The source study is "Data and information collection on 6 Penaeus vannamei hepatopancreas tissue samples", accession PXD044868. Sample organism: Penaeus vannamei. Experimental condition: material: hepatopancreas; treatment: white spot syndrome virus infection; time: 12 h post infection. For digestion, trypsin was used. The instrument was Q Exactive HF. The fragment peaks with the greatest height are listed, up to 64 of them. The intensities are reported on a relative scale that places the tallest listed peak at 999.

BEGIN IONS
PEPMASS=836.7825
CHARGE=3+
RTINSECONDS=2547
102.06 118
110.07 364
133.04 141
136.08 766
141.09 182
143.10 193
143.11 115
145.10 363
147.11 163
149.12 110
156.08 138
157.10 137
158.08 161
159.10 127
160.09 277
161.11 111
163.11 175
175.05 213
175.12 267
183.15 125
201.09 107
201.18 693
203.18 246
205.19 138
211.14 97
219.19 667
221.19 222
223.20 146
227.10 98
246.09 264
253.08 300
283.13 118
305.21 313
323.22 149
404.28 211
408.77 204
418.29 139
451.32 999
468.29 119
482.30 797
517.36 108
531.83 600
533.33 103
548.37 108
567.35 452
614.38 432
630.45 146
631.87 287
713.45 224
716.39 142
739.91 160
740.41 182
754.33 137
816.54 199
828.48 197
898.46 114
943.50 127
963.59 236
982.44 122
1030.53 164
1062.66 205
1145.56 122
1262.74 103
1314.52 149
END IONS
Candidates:
- (+304.21)-REIIFVAETDSN(+0.98)DVYK(+304.21), 98%
Modifications: an iTRAQ 8-plex tag on the N-terminus, deamidation on N12 and an iTRAQ 8-plex tag on K16; Formula: C98[13C]14H178N26[15N]2O36; Calculated monoisotopic mass: 2507.3369 Da; Explained intensity: 44%; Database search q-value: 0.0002; Organism: Penaeus vannamei; Precursor neutral mass: 2507.326 Da
Fragment ions:
102.06 → immonium E
136.08 → immonium Y
201.09 → AE internal
408.77 → b4++
451.32 → y1+
482.30 → b5++
531.83 → b6++
567.35 → b7++
614.38 → y2+
631.87 → b8++
713.45 → y3+
739.91 → b10++
740.41 → b10++ M+1
828.48 → y4+
898.46 → b13++
943.50 → y5+
963.59 → b5+
1030.53 → y6+
1062.66 → b6+
1145.56 → y7+
1262.74 → b8+